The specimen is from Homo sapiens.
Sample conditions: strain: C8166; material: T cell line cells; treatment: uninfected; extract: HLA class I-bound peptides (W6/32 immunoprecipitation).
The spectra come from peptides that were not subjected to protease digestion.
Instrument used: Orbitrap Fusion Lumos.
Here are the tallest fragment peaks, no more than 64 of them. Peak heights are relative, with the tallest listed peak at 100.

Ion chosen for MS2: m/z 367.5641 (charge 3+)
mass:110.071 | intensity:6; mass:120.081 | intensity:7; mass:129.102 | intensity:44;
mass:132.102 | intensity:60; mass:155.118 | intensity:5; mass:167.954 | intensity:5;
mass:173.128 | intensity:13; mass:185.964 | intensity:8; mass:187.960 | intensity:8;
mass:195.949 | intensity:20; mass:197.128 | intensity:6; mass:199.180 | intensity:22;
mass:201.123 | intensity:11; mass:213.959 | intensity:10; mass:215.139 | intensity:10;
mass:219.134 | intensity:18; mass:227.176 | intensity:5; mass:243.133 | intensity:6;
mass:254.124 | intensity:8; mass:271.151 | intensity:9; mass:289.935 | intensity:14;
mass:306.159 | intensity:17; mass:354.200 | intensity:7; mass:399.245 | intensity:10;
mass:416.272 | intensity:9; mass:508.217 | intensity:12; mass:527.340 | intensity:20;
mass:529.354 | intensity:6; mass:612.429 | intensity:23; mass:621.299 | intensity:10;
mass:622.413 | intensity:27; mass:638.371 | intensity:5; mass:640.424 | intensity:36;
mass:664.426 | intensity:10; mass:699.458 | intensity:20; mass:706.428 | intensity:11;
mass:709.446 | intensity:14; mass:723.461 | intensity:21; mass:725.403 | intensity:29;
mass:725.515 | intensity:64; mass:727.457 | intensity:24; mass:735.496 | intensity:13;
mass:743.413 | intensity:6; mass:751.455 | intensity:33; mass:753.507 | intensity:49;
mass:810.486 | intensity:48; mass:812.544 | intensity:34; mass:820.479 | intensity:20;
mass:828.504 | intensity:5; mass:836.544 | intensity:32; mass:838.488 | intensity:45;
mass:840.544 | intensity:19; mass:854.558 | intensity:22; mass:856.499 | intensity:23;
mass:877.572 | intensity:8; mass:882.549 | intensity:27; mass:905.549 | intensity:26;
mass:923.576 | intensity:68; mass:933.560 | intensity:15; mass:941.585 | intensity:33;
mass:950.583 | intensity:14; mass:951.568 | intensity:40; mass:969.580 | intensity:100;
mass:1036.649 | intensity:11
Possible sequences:
#1 NRKKLIESL 0.50
#2 NRKKLSELL 0.45
Ion assignments, taking the likeliest candidate:
m/z 132.102: y1
m/z 201.123: y2-18
m/z 219.134: y2
m/z 254.124: b2-17
m/z 271.151: b2
m/z 399.245: b3
m/z 527.340: b4
m/z 612.429: a5
m/z 622.413: b5-18
m/z 640.424: b5
m/z 725.515: a6
m/z 735.496: b6-18
m/z 753.507: b6
m/z 854.558: a7
m/z 882.549: b7
m/z 941.585: a8
m/z 951.568: b8-18
m/z 969.580: b8